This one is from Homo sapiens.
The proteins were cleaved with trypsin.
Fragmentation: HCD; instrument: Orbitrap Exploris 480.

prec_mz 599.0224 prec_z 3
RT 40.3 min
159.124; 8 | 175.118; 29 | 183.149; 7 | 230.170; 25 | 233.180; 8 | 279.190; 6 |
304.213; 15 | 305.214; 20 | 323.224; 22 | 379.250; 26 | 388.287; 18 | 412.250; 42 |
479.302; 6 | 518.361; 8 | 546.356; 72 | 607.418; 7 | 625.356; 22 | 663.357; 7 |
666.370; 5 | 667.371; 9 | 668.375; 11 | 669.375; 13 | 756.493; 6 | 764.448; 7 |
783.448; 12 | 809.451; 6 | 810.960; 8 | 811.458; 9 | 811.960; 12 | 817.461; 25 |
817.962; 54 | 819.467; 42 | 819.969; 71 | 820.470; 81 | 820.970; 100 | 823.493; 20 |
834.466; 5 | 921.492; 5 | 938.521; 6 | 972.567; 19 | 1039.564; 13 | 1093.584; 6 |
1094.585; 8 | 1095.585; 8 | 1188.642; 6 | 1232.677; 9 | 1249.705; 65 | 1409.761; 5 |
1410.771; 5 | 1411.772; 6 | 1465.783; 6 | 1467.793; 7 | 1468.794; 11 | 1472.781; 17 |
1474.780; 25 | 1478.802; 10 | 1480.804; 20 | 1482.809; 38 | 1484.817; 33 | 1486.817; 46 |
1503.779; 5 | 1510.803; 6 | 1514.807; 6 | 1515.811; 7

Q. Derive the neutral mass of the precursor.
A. The expression (m/z − 1.00728) × 3 evaluates to 1794.045 Da.

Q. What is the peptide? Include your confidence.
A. [+42.0106]-AK[+304.2071]PLTDSEK[+304.2071]R (confidence 99%)

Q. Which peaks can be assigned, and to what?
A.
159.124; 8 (?) | 175.118; 29 (y1) | 183.149; 7 (?) | 230.170; 25 (?) | 233.180; 8 (?) | 279.190; 6 (?) |
304.213; 15 (y2++) | 305.214; 20 (tag ion) | 323.224; 22 (?) | 379.250; 26 (?) | 388.287; 18 (?) | 412.250; 42 (y4++) |
479.302; 6 (?) | 518.361; 8 (a2) | 546.356; 72 (b2) | 607.418; 7 (y2) | 625.356; 22 (y8++) | 663.357; 7 (?) |
666.370; 5 (?) | 667.371; 9 (?) | 668.375; 11 (?) | 669.375; 13 (?) | 756.493; 6 (b4) | 764.448; 7 (?) |
783.448; 12 (?) | 809.451; 6 (?) | 810.960; 8 (?) | 811.458; 9 (?) | 811.960; 12 (?) | 817.461; 25 (?) |
817.962; 54 (?) | 819.467; 42 (?) | 819.969; 71 (?) | 820.470; 81 (?) | 820.970; 100 (?) | 823.493; 20 (y4) |
834.466; 5 (?) | 921.492; 5 (y5-NH3) | 938.521; 6 (y5) | 972.567; 19 (b6) | 1039.564; 13 (y6) | 1093.584; 6 (?) |
1094.585; 8 (?) | 1095.585; 8 (?) | 1188.642; 6 (b8) | 1232.677; 9 (y8-NH3) | 1249.705; 65 (y8) | 1409.761; 5 (?) |
1410.771; 5 (?) | 1411.772; 6 (?) | 1465.783; 6 (?) | 1467.793; 7 (?) | 1468.794; 11 (?) | 1472.781; 17 (?) |
1474.780; 25 (?) | 1478.802; 10 (?) | 1480.804; 20 (?) | 1482.809; 38 (?) | 1484.817; 33 (?) | 1486.817; 46 (?) |
1503.779; 5 (?) | 1510.803; 6 (?) | 1514.807; 6 (?) | 1515.811; 7 (?)